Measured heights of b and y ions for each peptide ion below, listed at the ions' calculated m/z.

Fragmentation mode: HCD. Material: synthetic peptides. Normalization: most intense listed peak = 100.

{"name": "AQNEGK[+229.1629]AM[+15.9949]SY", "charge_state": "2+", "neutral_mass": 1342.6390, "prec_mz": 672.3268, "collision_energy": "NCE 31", "mz_array": [200.103, 269.113, 314.146, 416.149, 443.188, 538.274, 572.779, 844.444, 857.468, 901.465, 928.505, 1030.508, 1075.540, 1144.551], "intensity_array": [73, 22, 17, 8, 14, 9, 25, 18, 28, 97, 30, 47, 8, 100], "assignment": ["b2", "y2", "b3", "y3", "b4", "b8++", "y8++", "y5", "b6", "y6", "b7", "y7", "b8", "y8"]}

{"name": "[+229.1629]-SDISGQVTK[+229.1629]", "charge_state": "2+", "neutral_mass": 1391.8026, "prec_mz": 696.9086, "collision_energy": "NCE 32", "mz_array": [317.202, 376.276, 432.229, 477.323, 545.313, 576.392, 632.345, 689.367, 704.450, 761.472, 817.425, 848.504, 916.494, 961.588, 1017.541, 1076.615], "intensity_array": [14, 38, 100, 43, 29, 21, 25, 19, 9, 28, 32, 54, 29, 40, 14, 17], "assignment": ["b1", "y1", "b2", "y2", "b3", "y3", "b4", "b5", "y4", "y5", "b6", "y6", "b7", "y7", "b8", "y8"]}

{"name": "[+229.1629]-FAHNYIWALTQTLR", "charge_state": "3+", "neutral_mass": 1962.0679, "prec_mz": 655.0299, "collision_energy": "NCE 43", "mz_array": [175.119, 288.203, 293.171, 350.192, 377.239, 389.251, 431.724, 448.276, 488.266, 517.309, 585.335, 616.824, 618.357, 699.378, 731.441, 802.478, 862.441, 988.557, 1101.641], "intensity_array": [13, 3, 62, 100, 14, 3, 15, 56, 2, 4, 33, 3, 9, 13, 10, 17, 4, 21, 4], "assignment": ["y1", "y2", "b3++", "b4++", "b1", "y3", "b5++", "b2", "b6++", "y4", "b3", "b8++", "y5", "b4", "y6", "y7", "b5", "y8", "y9"]}

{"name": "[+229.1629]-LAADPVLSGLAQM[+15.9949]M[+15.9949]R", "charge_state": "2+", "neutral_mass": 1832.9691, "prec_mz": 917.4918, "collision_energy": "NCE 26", "mz_array": [175.119, 343.254, 414.291, 485.328, 600.355, 668.285, 796.477, 838.391, 909.561, 925.423, 996.593, 1038.507, 1053.614, 1166.698, 1234.628, 1237.735, 1349.655, 1420.692, 1491.729], "intensity_array": [2, 12, 9, 9, 100, 1, 5, 2, 6, 3, 3, 2, 1, 2, 41, 2, 3, 2, 3], "assignment": ["y1", "b1", "b2", "b3", "b4", "y5", "b6", "y7", "b7", "y8", "b8", "y9", "b9", "b10", "y11", "b11", "y12", "y13", "y14"]}

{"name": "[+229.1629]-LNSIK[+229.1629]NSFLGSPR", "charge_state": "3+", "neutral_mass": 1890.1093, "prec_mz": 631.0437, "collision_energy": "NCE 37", "mz_array": [175.119, 272.172, 343.254, 359.204, 416.225, 457.297, 507.839, 529.309, 544.329, 564.861, 608.377, 617.859, 657.413, 674.401, 676.378, 681.911, 717.917, 738.453, 763.410, 766.964, 774.938, 810.480, 877.453], "intensity_array": [100, 40, 77, 15, 27, 26, 54, 25, 43, 29, 65, 35, 21, 21, 22, 98, 33, 53, 24, 90, 98, 66, 40], "assignment": ["y1", "y2", "b1", "y3", "y4", "b2", "b5++", "y5", "b3", "b6++", "b7++", "y9++", "b4", "y10++", "y6", "b8++", "y11++", "b9++", "y7", "b10++", "y12++", "b11++", "y8"]}